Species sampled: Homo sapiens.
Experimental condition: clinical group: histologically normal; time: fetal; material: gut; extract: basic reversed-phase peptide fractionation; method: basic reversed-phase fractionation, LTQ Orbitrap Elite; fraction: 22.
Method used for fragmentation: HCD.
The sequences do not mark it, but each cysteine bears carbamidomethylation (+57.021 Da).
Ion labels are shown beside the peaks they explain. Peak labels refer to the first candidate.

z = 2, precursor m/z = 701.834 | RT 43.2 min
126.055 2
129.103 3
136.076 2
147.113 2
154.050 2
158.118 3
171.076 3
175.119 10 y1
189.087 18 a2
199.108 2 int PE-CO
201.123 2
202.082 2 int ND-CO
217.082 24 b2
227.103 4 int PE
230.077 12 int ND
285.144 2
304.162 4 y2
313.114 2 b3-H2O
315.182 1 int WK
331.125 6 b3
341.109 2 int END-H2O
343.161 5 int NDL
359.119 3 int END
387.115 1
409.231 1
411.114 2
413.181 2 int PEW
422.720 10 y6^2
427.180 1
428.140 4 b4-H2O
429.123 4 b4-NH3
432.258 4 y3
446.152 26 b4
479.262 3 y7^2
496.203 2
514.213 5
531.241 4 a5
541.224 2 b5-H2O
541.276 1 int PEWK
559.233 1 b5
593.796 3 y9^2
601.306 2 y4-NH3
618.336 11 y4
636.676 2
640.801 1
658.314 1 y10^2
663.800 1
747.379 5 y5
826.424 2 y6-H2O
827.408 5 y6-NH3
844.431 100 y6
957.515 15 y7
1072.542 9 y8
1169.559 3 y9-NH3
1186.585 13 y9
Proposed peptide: SENDLPEWKER
ID confidence: 99%
Runners-up: none
PTMs: none | Molecular formula: C60H91N17O22 | Monoisotopic mass: 1401.6525 Da | Matched intensity: 90% | Species: Homo sapiens | Observed mass: 1401.653 Da | Order taken from the database: none